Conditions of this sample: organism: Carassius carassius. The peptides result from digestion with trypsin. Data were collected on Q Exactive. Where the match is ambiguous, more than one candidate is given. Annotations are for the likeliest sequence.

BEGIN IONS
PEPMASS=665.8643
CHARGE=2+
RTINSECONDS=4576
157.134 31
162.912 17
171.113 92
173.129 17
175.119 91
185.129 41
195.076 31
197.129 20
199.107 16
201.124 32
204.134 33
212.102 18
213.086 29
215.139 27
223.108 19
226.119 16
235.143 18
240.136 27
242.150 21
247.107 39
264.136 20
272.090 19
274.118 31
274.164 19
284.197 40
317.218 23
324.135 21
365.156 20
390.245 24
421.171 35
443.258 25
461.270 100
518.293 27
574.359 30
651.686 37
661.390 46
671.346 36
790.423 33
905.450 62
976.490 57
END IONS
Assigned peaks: y2 +GK = 204.134 | y3 +L = 317.218 | y5 +GS = 461.270 | y6 +I = 574.359 | y7 +S = 661.390 | y8 +E = 790.423 | y9 +D = 905.450 | y10 +A = 976.490 | b2 +GI = 171.113 | b3 +L = 284.197 | y5-H2O = 443.258 | int(LA-CO) = 157.134 | int(SI-CO) = 173.129 | int(LA) = 185.129 | int(SI) = 201.124
Peptide candidates:
1. GILAADESIGSLGK (near certain, 99%)
Mods: none; Elemental formula: C57H99N15O21; Calculated monoisotopic mass: 1329.7140 Da; Mass error: +0.0 ppm; Intensity explained: 49%; Bonds covered: 10 of 13; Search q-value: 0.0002